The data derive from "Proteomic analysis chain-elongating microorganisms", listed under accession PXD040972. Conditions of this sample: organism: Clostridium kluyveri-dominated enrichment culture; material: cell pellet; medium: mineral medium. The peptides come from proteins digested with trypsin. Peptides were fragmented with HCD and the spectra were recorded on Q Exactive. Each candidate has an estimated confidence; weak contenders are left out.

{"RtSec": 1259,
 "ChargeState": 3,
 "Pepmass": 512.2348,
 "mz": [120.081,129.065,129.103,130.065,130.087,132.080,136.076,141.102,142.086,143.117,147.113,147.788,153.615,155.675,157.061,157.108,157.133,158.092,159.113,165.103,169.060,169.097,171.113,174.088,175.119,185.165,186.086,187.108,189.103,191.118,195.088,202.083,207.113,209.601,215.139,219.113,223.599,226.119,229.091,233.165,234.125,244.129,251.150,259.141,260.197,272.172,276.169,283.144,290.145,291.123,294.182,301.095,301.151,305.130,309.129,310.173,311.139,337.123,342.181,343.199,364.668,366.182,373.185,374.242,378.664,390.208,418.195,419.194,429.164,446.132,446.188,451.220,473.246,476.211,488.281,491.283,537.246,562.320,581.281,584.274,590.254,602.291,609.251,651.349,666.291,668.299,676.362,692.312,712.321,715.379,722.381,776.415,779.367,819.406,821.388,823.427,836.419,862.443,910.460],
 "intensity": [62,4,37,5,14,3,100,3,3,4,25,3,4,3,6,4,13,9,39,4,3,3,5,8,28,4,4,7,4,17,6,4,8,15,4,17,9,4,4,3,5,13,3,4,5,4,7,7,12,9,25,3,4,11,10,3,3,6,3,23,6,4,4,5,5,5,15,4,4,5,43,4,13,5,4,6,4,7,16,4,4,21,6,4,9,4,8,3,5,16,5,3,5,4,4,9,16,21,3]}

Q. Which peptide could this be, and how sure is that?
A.
1) HGNHYFIEM[Oxidation]NTR (confidence 0.99)

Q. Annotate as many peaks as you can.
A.
  136.076 imm(Y)
  120.081 imm(F)
  446.188 b(4)
  175.119 y(1)
  602.291 y(5)-CH4SO
  862.443 y(7)-CH4SO
  418.195 a(4)
  473.246 y(4)-CH4SO
  305.130 b(5) 2+
  309.129 b(3)
  223.599 b(4) 2+
  291.123 b(3)-H2O
  158.092 y(1)-NH3
  666.291 y(5)
  276.169 y(2)
  609.251 b(5)
  195.088 b(2)
  378.664 b(6) 2+
  390.208 y(3)
  779.367 y(6)
  537.246 y(4)
  373.185 y(3)-NH3
  157.108 y(1)-H2O
  429.164 b(4)-NH3
  259.141 y(2)-NH3

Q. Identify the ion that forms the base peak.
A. It is imm(Y) at m/z 136.076: the immonium ion of tyrosine.

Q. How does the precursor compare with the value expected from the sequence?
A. From the calculated m/z, 512.2334, an error of +2.8 ppm follows.

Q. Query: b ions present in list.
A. b2, b3, b4, b5 and b6.

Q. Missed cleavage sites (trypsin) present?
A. No, none.